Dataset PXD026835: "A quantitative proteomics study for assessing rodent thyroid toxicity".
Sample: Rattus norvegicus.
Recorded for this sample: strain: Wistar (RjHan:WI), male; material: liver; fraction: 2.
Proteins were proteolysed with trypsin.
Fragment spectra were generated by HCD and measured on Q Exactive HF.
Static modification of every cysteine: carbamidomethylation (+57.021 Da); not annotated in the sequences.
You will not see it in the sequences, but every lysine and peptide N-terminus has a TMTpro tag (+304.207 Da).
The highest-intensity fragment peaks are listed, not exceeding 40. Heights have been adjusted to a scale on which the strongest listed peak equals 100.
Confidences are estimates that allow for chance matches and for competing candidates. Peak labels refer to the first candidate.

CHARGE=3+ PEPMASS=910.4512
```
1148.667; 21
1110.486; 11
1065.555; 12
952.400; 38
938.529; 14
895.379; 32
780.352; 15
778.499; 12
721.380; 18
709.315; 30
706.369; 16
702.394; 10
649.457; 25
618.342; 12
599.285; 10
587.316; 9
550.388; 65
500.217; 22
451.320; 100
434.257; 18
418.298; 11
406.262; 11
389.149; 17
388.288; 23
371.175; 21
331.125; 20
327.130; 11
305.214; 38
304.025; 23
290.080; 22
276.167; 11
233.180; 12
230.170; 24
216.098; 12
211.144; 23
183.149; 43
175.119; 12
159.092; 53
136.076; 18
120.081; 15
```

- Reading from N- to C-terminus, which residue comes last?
  Lysine, written K.

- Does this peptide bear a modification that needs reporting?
  Negative.

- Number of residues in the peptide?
  18 residues.

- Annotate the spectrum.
  451.320 y1 +K
550.388 y2 +V
649.457 y3 +V
778.499 y4 +E
938.529 y5 +C
1148.667 y7 +PI
434.257 b1 +E
709.315 b3 +CD
780.352 b4 +A
895.379 b5 +D
952.400 b6 +G
406.262 a1
183.149 IP-CO internal
211.144 IP internal
216.098 TN internal
290.080 CE internal
331.125 TND internal
371.175 PIC internal
389.149 CEV internal
500.217 PICE internal
599.285 PICEV internal
159.092 immonium W
305.214 whole tag

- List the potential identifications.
  ECDADGWTNDIPICEVVK, probability 0.99

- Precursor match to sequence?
  -0.6 ppm, based on a calculated m/z of 910.4517.

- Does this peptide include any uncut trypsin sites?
  Missed sites: 0.

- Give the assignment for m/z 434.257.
  m/z 434.257, ion b1, the first residue (E), charge 1+.

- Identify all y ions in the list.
  y1, y2, y3, y4, y5 and y7.